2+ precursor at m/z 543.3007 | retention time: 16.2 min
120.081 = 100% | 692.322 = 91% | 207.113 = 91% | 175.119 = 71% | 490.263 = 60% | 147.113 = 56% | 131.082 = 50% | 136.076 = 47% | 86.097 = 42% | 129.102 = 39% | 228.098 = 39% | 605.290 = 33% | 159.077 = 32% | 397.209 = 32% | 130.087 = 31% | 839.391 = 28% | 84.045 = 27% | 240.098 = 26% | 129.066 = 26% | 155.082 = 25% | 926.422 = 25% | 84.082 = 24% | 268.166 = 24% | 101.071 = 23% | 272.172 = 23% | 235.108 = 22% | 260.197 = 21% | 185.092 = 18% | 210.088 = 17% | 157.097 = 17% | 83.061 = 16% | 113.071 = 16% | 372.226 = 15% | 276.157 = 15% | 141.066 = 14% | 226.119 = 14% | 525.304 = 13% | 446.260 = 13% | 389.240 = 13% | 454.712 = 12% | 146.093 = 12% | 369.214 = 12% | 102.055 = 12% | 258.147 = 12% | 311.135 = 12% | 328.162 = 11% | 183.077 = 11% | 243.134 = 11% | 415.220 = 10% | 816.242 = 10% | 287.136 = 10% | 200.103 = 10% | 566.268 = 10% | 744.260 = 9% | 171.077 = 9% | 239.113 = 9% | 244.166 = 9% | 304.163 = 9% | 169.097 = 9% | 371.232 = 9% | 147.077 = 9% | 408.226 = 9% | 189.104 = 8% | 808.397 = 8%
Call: QQAQQIELK
Probability correct: 99%
Could also be: -
PTMs: none
Mass error: -0.8 ppm
Explained intensity: 24%
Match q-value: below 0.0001
From protein: Pitrilysin metalloproteinase 1 (PITRM1, A0ABI7Z466)
Residues: 632-640
Measured neutral mass: 1084.587 Da
Order taken from the database: Q1-A3, Q4-I6
Explained peaks:
ion	m/z
y(1)	147.11
immonium L/I	86.10
y(1)-H2O	129.10
y(1)-NH3	130.09
immonium E-H2O	84.05
b(2)-NH3	240.10
immonium K-NH3	84.08
a(1)	101.07
y(2)	260.20
y(3)	389.24
immonium E	102.06
b(3)-NH3	311.14
b(3)	328.16
b(5)-H2O	566.27
b(2)-H2O	239.11
y(3)-H2O	371.23
b(7)-H2O	808.40
Probable co-eluting peptide: ASSFSDSVER, charge 2, m/z 542.75; its peaks: b(2) 159.08, y(1) 175.12, y(2) 304.16, y(4) 490.26, y(5) 605.29, y(6) 692.32, y(7) 839.39, y(8) 926.42

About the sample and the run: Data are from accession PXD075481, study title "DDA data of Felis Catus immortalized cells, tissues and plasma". This sample is of Felis catus origin. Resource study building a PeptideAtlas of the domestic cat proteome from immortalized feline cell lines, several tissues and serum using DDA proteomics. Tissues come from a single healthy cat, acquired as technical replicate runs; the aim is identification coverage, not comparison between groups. The sample: material: brain tissue; health: healthy. Cleavage enzyme: trypsin. The instrument in this experiment was Q Exactive HF; ions were fragmented by HCD.